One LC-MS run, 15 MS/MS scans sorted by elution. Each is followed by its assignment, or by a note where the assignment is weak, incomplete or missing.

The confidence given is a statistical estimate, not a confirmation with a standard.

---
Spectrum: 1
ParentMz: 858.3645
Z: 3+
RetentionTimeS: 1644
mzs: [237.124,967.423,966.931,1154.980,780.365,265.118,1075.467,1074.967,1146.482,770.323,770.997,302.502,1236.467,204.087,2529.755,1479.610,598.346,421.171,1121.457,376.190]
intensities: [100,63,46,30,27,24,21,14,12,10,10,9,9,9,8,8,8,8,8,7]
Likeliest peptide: TYC(cam)SEPEKVDKDN(-nh3)EDFQESNR
How sure: long shot, 35%
Other contenders: other - likely, 65%
Neutral mass: 2572.072 Da
Peaks accounted for: 237.124 (a2+), 966.931 (y16++), 1154.980 (y19++), 780.365 (y6+), 265.118 (b2+), 1075.467 (y18++ 13C), 1074.967 (y18++), 1146.482 (y19-NH3++), 770.323 (y19+++), 1236.467 (y10+), 1479.610 (y12+), 1121.457 (y9+), 376.190 (y3+)

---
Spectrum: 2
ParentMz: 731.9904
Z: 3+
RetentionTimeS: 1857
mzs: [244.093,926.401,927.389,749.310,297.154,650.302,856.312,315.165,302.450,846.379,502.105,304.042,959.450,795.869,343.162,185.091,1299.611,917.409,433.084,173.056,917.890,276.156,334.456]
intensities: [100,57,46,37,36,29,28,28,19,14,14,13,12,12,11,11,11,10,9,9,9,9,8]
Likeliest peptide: GDAVC(cam)TESGW(ox)RPLPSC(cam)EEK
How sure: long shot, 35%
Other contenders: other - likely, 65%
Neutral mass: 2192.949 Da
Peaks accounted for: 244.093 (b3+), 926.401 (y15++), 749.310 (y6+), 650.302 (y10-H2O++), 315.165 (a4+), 846.379 (y14++), 959.450 (y8+), 795.869 (y13++), 343.162 (b4+), 185.091 (internal-PS), 1299.611 (y10-H2O+), 917.409 (y15-H2O++), 173.056 (b2+), 917.890 (y15-NH3++), 276.156 (y2+)

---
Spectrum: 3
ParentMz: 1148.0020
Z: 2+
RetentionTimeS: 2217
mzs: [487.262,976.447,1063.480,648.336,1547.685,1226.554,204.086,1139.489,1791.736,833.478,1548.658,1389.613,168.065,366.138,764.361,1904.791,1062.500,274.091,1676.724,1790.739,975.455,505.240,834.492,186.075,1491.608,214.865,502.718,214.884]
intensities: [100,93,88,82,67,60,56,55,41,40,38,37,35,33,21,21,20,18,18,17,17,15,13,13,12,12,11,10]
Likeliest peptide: FN(deam)KNNEGTYYSPN(deam)YNPQSR
How sure: likely, 75%
Other contenders: FN(deam)KNNEGTYYSPNYN(deam)PQSR - long shot, 10%; other - long shot, 15%
The fragments leave the site open.
From protein: Ceruloplasmin (CP, P00450)
Neutral mass: 2293.989 Da
Peaks accounted for, assuming the first: 487.262 (y4+), 976.447 (y8+), 1063.480 (y9+), 1547.685 (y13+), 1226.554 (y10+), 1139.489 (prec-NH3++), 1791.736 (b15-NH3+), 1389.613 (y11+), 764.361 (y6+), 1904.791 (y16+), 1676.724 (y14+), 1790.739 (y15+), 505.240 (b4+)

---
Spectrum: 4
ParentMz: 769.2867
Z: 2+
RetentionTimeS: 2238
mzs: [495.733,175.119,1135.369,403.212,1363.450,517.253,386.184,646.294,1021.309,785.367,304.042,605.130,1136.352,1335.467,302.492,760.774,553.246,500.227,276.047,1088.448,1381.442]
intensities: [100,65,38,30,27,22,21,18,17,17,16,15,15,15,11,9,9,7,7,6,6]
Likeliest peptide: C(pyrocam)C(cam)EDGMRENPMR
How sure: very likely, 90%
Matched intensity: 90%
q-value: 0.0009
From protein: Complement C3 (C3, P01024)
Neutral mass: 1536.559 Da
Peaks accounted for: 495.733 (y8++), 175.119 (y1+), 1135.369 (b9+), 403.212 (y3+), 1363.450 (b11+), 517.253 (y4+), 386.184 (y3-NH3+), 646.294 (y5+), 1021.309 (b8+), 785.367 (y6-NH3+), 304.042 (b2+), 605.130 (b5+), 760.774 (prec-NH3++), 553.246 (y9++), 500.227 (y4-NH3+), 276.047 (a2+), 1088.448 (y9-NH3+)

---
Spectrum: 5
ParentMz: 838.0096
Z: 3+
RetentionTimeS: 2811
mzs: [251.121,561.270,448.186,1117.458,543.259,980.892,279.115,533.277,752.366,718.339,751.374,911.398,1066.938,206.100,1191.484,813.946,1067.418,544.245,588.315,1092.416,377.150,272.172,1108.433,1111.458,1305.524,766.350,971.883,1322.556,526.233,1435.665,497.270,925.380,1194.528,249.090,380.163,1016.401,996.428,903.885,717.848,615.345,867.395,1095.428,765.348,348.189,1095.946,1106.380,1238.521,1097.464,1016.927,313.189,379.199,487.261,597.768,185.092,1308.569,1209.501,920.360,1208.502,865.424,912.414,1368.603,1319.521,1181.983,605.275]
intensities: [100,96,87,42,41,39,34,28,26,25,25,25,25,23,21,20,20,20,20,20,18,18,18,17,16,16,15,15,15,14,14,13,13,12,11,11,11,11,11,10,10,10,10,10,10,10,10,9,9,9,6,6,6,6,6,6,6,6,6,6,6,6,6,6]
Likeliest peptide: MFTTAPDQVDKEDEDFQESNK with a calcium ion in place of two protons (+37.947 Da) (unlocalised)
How sure: very likely, 90%
From protein: Ceruloplasmin (CP, P00450)
Neutral mass: 2511.007 Da
Peaks accounted for: 251.121 (a2+), 1117.458 (y19++), 980.892 (y16++), 279.115 (b2+), 752.366 (y6+), 1066.938 (y18++), 1108.433 (y19-H2O++), 1111.458 (y9+), 971.883 (y16-H2O++), 380.163 (b3+), 1016.401 (y17++), 996.428 (y8+), 867.395 (y7+), 348.189 (y3+), 1368.603 (y11+), 1181.983 (y20-H2O++)

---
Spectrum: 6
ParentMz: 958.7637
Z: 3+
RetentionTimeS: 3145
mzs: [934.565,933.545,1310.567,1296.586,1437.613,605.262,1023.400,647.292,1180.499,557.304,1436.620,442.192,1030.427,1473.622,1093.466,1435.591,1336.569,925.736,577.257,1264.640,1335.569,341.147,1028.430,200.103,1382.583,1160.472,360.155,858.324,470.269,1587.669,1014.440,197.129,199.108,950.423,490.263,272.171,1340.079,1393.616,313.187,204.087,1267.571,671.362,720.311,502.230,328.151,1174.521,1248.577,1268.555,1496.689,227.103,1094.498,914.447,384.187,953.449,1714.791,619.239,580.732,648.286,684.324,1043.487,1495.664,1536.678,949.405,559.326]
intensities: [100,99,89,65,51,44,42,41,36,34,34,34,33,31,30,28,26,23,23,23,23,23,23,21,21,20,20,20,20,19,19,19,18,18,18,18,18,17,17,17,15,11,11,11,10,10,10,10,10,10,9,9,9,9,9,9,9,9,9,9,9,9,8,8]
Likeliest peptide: VPFDAATLHTSTAMAAQ(deam)HGMDDDGTGQK
How sure: toss-up, 40%
Other contenders: VPFDAATLHTSTAMAAQHGMDDDGTGQK selected as M+1 - long shot, 10%; other - toss-up, 50%
Deamidation and a 13C precursor both add about 1 Da.
Neutral mass: 2873.269 Da
Peaks accounted for, assuming the first: 1023.400 (y10+), 1030.427 (y20++), 925.736 (y27+++), 1160.472 (y11+), 197.129 (b2+), 490.263 (y5+), 720.311 (y7+), 1714.791 (b17+), 580.732 (y11++), 684.324 (b7-H2O+)

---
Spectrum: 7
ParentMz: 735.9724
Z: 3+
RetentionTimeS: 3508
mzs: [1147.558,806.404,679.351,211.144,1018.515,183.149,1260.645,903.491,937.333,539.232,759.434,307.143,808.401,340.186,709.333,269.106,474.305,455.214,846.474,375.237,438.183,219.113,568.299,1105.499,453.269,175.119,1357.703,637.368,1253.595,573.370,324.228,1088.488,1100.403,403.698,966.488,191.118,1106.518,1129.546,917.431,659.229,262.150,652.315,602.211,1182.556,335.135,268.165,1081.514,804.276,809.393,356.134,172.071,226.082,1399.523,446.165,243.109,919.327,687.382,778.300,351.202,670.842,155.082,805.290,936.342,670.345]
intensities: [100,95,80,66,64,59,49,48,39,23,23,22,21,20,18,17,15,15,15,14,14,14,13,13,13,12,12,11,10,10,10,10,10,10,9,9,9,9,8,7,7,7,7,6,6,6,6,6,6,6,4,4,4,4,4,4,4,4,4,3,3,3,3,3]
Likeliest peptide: MHSMN(deam)GFMYGNQPGLTMC(cam)K selected as M+1
How sure: very likely, 90%
Matched intensity: 29%
From protein: Ceruloplasmin (CP, P00450)
Neutral mass: 2204.895 Da (M+1 peak)
Peaks accounted for: 806.404 (y7+), 937.333 (b8+), 539.232 (y4+), 307.143 (y2+), 709.333 (y6+), 269.106 (b2+), 438.183 (y3+), 1105.499 (y10+), 1088.488 (y10-NH3+), 1100.403 (b9+), 403.698 (y7++), 917.431 (y8-NH3+), 659.229 (b6+), 652.315 (y5+), 602.211 (b5+), 335.135 (internal-YGN), 268.165 (internal-PGL), 356.134 (b3+), 1399.523 (b12+), 919.327 (b8-H2O+)

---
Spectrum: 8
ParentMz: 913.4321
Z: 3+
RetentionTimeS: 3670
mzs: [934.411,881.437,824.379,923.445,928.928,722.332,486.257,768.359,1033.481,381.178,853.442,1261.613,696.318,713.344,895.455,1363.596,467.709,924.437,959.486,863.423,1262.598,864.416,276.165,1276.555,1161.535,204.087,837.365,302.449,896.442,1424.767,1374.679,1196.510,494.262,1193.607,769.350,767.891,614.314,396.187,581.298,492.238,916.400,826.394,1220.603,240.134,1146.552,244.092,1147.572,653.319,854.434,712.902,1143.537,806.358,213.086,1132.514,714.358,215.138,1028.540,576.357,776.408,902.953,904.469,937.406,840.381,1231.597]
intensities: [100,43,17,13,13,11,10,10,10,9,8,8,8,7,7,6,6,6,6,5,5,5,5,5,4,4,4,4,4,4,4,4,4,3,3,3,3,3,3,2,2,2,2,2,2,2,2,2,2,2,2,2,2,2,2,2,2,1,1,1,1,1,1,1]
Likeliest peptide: unidentified
Neutral mass: 2737.274 Da

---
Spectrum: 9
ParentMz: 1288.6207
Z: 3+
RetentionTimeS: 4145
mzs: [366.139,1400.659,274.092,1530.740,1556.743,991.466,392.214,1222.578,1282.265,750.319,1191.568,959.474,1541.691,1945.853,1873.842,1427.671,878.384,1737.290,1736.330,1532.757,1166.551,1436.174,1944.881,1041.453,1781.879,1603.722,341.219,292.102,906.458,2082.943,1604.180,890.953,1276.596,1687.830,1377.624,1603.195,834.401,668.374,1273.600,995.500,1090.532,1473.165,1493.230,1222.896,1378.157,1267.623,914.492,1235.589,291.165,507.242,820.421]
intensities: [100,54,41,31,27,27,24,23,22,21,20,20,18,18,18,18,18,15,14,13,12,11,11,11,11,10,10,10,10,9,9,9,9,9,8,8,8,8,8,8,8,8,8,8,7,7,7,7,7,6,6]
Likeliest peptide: TPGIWLLHC(cam)HVTDHIHAGMETTYTVLQNEDTKSG selected as M+2
How sure: very likely, 90%
Matched intensity: 40%
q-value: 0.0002
From protein: Ceruloplasmin (CP, P00450)
Neutral mass: 3862.840 Da (M+2 peak)
Peaks accounted for: 1530.740 (b13+), 1556.743 (y14+), 991.466 (y9+), 392.214 (y4+), 1282.265 (prec-NH3+++), 750.319 (y7+), 1191.568 (y11+), 959.474 (b16++), 1873.842 (y17+), 878.384 (y8+), 1166.551 (y21++), 1436.174 (b25++), 1944.881 (y18+), 341.219 (internal-VLQ), 890.953 (b15++), 1377.624 (b24-H2O++), 834.401 (b14++), 668.374 (b6+), 1090.532 (y10+), 291.165 (y3+), 507.242 (y5+)

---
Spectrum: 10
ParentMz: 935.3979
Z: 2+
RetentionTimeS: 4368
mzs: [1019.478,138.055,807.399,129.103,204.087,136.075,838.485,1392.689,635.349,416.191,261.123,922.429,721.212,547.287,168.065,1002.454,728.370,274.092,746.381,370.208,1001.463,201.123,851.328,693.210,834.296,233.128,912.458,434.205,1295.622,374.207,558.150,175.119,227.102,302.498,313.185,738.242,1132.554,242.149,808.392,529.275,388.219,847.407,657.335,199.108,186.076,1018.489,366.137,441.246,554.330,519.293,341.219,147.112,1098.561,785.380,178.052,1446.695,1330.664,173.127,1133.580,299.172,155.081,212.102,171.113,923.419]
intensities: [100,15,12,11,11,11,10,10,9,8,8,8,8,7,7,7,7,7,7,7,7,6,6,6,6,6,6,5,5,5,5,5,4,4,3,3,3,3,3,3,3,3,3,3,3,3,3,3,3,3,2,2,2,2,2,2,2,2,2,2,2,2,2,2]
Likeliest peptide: SC(cam)DN(deam)PYIPN(deam)GDYSPLR
How sure: very likely, 90%
Matched intensity: 53%
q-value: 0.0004
From protein: Complement factor H (CFH, P08603)
Neutral mass: 1868.781 Da
Peaks accounted for: 1019.478 (y9+), 807.399 (y7+), 136.075 (immonium Y), 1392.689 (y12+), 635.349 (y5+), 261.123 (internal-PY), 922.429 (y8+), 721.212 (b6-NH3+), 1002.454 (y9-NH3+), 1001.463 (y9-H2O+), 851.328 (b7+), 834.296 (b7-NH3+), 233.128 (internal-PY-CO), 1295.622 (y11+), 374.207 (internal-PYI), 558.150 (b5-NH3+), 175.119 (y1+), 738.242 (b6+), 1132.554 (y10+)

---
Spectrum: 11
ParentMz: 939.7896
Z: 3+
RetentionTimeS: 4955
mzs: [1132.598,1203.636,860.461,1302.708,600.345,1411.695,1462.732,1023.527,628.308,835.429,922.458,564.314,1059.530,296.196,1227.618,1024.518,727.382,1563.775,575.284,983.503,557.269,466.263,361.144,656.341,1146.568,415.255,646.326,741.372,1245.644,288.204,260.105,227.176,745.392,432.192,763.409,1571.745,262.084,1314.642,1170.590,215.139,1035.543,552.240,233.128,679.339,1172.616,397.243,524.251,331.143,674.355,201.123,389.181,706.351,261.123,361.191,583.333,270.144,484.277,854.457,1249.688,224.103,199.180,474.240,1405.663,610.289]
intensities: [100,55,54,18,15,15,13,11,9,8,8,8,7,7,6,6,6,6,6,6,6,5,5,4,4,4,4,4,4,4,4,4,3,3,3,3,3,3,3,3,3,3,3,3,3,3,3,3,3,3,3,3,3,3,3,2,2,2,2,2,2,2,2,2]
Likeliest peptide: LLQEGQ(deam)ALEYVC(cam)PSGFYPYPVQTR selected as M+1
How sure: very likely, 90%
Matched intensity: 32%
From protein: Complement factor B (CFB, P00751)
Neutral mass: 2816.347 Da (M+1 peak)
Peaks accounted for: 860.461 (y7+), 600.345 (y5+), 1411.695 (y12+), 1023.527 (y8+), 1227.618 (y10+), 983.503 (b9+), 466.263 (b4-H2O+), 1146.568 (b10+), 741.372 (b7+), 1245.644 (b11+), 227.176 (b2+), 745.392 (y6-H2O+), 763.409 (y6+), 1571.745 (y13+), 1314.642 (y11+), 1170.590 (y9+), 389.181 (internal-PSGF), 706.351 (y12++), 484.277 (b4+), 854.457 (b8+), 199.180 (a2+), 1405.663 (b12+)

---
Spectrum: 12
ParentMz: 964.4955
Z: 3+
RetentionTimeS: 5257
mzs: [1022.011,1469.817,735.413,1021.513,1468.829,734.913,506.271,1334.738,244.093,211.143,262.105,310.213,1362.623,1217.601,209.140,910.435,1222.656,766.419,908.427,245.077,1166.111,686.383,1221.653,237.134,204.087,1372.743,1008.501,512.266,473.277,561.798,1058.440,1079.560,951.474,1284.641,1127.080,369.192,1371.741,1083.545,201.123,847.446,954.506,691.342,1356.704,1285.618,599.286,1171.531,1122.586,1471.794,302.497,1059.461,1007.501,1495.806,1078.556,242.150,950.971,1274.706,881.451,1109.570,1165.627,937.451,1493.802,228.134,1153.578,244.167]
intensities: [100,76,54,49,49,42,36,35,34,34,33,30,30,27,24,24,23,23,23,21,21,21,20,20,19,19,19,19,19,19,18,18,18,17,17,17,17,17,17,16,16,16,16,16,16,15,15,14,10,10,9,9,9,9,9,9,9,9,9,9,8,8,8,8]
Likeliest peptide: IWDIVLDHC(cam)KLADSIKAIC(cam)NAYNR selected as M+3
How sure: toss-up, 50%
Other contenders: EDSAPVATAAAAGQVQQQQQRRHQQGK selected as M+3 - long shot, 10%; other - toss-up, 40%
The evidence is split between these peptides.
Neutral mass: 2890.465 Da (M+3 peak)
Peaks accounted for, assuming the first: 910.435 (y7+), 1222.656 (y10+), 1008.501 (y17-H2O++), 954.506 (b16++), 881.451 (b15-H2O++), 1109.570 (y9+)

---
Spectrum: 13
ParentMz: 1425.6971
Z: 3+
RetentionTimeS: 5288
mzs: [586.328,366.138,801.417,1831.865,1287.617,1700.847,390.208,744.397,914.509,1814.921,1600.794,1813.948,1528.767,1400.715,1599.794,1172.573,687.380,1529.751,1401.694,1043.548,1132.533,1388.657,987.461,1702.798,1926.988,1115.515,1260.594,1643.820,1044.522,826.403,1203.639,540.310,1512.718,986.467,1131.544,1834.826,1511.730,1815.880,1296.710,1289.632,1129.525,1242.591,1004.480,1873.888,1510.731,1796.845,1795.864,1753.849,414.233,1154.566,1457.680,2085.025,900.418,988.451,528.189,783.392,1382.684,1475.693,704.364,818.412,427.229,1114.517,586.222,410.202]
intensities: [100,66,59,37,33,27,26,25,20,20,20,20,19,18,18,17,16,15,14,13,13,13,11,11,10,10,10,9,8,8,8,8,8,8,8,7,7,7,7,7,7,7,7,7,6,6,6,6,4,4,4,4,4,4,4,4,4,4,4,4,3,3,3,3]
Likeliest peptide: QGQIIYN(deam)WQGAQSTQ(deam)DEVAASAILTAQLDEELGGTPVQSR
How sure: very likely, 90%
Matched intensity: 66%
From protein: Gelsolin (GSN, P06396)
Neutral mass: 4274.069 Da
Peaks accounted for: 586.328 (y5+), 801.417 (y8+), 1287.617 (y12+), 1700.847 (y16+), 390.208 (y3+), 744.397 (y7+), 914.509 (y9+), 1600.794 (y15+ 13C), 1813.948 (y17+), 1528.767 (y14+), 1400.715 (y13+), 1599.794 (y15+), 1172.573 (y11+), 687.380 (y6+), 1043.548 (y10+), 1132.533 (b9+), 1388.657 (b12+), 987.461 (b8-NH3+), 1926.988 (y18+), 1115.515 (b9-NH3+), 1260.594 (b11+), 540.310 (b5+), 986.467 (b8-H2O+), 1511.730 (y14-NH3+), 1242.591 (b11-H2O+), 1004.480 (b8+), 1510.731 (y14-H2O+), 414.233 (internal-LTAQ), 1154.566 (y11-H2O+), 1457.680 (b13-H2O+), 1382.684 (y13-H2O+), 1475.693 (b13+), 818.412 (b7+), 427.229 (b4+), 1114.517 (b9-H2O+), 410.202 (b4-NH3+)

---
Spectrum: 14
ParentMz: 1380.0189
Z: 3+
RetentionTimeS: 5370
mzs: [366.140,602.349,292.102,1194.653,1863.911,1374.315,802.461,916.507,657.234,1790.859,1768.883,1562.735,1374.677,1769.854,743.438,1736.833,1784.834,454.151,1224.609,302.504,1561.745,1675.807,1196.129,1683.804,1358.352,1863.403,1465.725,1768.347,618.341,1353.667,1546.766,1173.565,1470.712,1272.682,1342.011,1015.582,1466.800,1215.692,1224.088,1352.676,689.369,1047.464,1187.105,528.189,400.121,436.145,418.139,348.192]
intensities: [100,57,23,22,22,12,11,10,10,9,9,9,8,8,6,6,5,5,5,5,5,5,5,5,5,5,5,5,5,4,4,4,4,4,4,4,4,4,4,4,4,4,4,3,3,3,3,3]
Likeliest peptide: NNNEKDM(ox)ALTAFVLISLQEAKDIC(cam)EEQ(deam)VNSLPGSITK selected as M+1
How sure: toss-up, 50%
Other contenders: NNNEKDM(ox)ALTAFVLISLQ(deam)EAKDIC(cam)EEQVNSLPGSITK selected as M+1 - long shot, 10%; other - toss-up, 40%
Neutral mass: 4137.035 Da (M+1 peak)
Peaks accounted for, assuming the first: 602.349 (y6+), 802.461 (y8+), 916.507 (y9+), 1790.859 (y16+), 1562.735 (y14+), 1561.745 (b27++), 1675.807 (y15+), 1358.352 (prec-CH4SO+++), 1768.347 (b31++), 1015.582 (y10+), 1224.088 (y22++)

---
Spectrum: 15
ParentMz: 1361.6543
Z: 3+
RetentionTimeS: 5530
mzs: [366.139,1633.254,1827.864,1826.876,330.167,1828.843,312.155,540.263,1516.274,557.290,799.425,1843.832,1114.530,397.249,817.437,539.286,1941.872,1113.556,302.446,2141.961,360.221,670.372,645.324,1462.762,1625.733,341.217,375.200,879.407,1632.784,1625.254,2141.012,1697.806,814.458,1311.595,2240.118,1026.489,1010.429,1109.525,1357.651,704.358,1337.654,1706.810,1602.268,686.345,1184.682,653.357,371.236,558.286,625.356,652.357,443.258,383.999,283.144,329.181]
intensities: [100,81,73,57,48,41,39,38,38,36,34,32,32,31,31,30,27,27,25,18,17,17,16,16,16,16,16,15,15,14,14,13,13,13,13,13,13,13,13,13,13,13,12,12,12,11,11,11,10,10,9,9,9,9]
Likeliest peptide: IDTINLFPATLFDAYM(ox)VAQNPGEWMLSC(cam)QNLN(deam)HLK selected as M+1
How sure: very likely, 85%
Other contenders: other - long shot, 15%
Matched intensity: 52%
From protein: Ceruloplasmin (CP, P00450)
Neutral mass: 4081.941 Da (M+1 peak)
Peaks accounted for: 1633.254 (y28++), 1827.864 (y15+), 330.167 (b3+), 312.155 (b3-H2O+), 540.263 (b5-NH3+), 557.290 (b5+), 799.425 (b7-H2O+), 1114.530 (y9+), 397.249 (y3+), 817.437 (b7+), 539.286 (b5-H2O+), 1941.872 (y16+), 670.372 (b6+), 645.324 (internal-PATLFD), 341.217 (internal-INL), 375.200 (internal-NLF), 2141.012 (y18+), 1697.806 (y29-H2O++), 1026.489 (y17-H2O++), 1706.810 (y29++), 653.357 (b6-NH3+), 625.356 (y5+), 652.357 (b6-H2O+), 443.258 (b4+), 329.181 (internal-TIN)

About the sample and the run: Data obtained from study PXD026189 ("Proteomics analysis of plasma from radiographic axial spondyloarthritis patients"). This sample is of Homo sapiens origin. Plasma depleted of six abundant proteins (Hu6 affinity cartridge), short SDS-PAGE migration, single band excised, trypsin digestion, label-free LC-MS/MS on Q Exactive HF. Digestion protease: trypsin. Which instrument? Q Exactive HF.